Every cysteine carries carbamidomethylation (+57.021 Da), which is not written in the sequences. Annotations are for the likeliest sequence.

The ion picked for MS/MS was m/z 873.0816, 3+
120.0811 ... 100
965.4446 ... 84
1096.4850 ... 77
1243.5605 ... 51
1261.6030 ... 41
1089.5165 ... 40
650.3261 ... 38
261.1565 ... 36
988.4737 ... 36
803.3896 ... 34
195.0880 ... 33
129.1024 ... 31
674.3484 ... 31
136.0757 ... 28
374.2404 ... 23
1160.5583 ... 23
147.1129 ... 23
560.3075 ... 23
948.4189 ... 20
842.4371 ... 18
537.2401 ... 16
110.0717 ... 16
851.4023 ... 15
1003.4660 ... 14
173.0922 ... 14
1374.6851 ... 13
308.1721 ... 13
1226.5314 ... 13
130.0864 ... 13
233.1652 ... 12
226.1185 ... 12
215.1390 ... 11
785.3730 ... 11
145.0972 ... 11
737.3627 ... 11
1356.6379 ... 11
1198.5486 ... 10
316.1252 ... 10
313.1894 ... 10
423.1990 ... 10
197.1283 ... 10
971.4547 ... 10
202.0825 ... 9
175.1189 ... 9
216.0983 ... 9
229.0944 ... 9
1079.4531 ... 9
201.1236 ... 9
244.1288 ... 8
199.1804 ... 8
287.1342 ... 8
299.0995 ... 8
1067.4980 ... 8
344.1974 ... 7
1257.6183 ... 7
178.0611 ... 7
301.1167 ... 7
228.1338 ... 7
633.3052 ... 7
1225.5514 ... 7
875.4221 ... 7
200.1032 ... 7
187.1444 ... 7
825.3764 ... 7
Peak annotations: y1 147.1129, y2 261.1565, y3 374.2404, y5 560.3075, y6 674.3484, y7 803.3896, y9 988.4737, y10 1089.5165, y11 1160.5583, y12 1261.6030, y13 1374.6851, b2 195.0880, b3 308.1721, b4 423.1990, b5 537.2401, b6 650.3261, b7 737.3627, b8 851.4023, b9 965.4446, b10 1096.4850, b11 1243.5605, b12 1356.6379, y1-H2O 129.1024, y1-NH3 130.0864, y2-NH3 244.1288, y7-H2O 785.3730, b6-NH3 633.3052, b9-NH3 948.4189, b10-NH3 1079.4531, b11-H2O 1225.5514, b11-NH3 1226.5314, int(TA-CO) 145.0972, int(TA) 173.0922, int(IT-CO) 187.1444, int(IT-H2O) 197.1283, int(IS) 201.1236, int(SN) 202.0825, int(IT) 215.1390, int(TN) 216.0983, int(NI) 228.1338, int(NN) 229.0944, int(ATN) 287.1342, int(ENG) 301.1167, int(SNN) 316.1252, immonium H 110.0717, immonium F 120.0811
Proposed peptide: GHLDNISNNMFITATNAENGELNK [near certain, 99%]
Modifications: none | Share of listed intensity explained: 85% | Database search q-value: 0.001

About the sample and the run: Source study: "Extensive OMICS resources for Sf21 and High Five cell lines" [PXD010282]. Species listed for the study: Spodoptera frugiperda and Trichoplusia ni. The sample: strain: Sf21; material: cells; extract: tryptic peptides, high pH reversed-phase prefractionated; method: MaxQuant Andromeda peak list, HCD FTMS. The protease used was trypsin. These are deconvoluted peaks, so an ion of higher charge, the precursor included, can appear at its 1+ m/z.